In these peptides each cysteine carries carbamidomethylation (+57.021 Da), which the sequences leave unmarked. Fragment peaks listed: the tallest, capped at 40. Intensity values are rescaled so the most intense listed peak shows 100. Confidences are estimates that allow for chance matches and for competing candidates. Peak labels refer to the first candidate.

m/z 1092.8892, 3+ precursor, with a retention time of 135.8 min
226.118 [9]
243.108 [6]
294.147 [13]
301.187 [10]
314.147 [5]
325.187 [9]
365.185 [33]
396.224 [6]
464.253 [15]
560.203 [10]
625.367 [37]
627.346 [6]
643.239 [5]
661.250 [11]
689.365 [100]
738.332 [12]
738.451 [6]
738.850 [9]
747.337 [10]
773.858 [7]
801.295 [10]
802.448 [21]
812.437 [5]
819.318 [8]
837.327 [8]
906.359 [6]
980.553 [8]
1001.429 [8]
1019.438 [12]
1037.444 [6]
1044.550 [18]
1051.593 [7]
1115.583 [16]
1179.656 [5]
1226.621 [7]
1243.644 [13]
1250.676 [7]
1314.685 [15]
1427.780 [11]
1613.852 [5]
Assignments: 226.118 [internal PQ]; 243.108 [internal QN]; 294.147 [y2]; 301.187 [y3-CH4SO]; 314.147 [internal QAN]; 325.187 [internal PQV]; 365.185 [y3]; 396.224 [internal PQVA]; 464.253 [y4]; 560.203 [b5-H2O]; 625.367 [y6-CH4SO]; 661.250 [b6-H2O]; 689.365 [y6]; 738.451 [y7-CH4SO]; 802.448 [y7]; 819.318 [b8-H2O]; 837.327 [b8]; 980.553 [y9-CH4SO]; 1019.438 [b10-H2O]; 1037.444 [b10]; 1044.550 [y9]; 1051.593 [y10-CH4SO]; 1115.583 [y10]; 1226.621 [y11-NH3]; 1243.644 [y11]; 1250.676 [y12-CH4SO]; 1314.685 [y12]; 1613.852 [y15]
Sequence: ETAEM[+15.9949]TSASILQNTAVSVLAQANQLPQVAM[+15.9949]K, fairly high, 90%
PTMs: oxidation on M5 and oxidation on M30 | Bond coverage: 12 of 30 | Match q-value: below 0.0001 | Observed mass: 3275.646 Da | Order not fixed by the main ion series: E1-A8, S9-I10, L11-V16, S17-L19, N23-Q24, P26-Q27, M30-K31

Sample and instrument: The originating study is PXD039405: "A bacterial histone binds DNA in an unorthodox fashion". Digestion protease: trypsin. The experiment used HCD for fragmentation.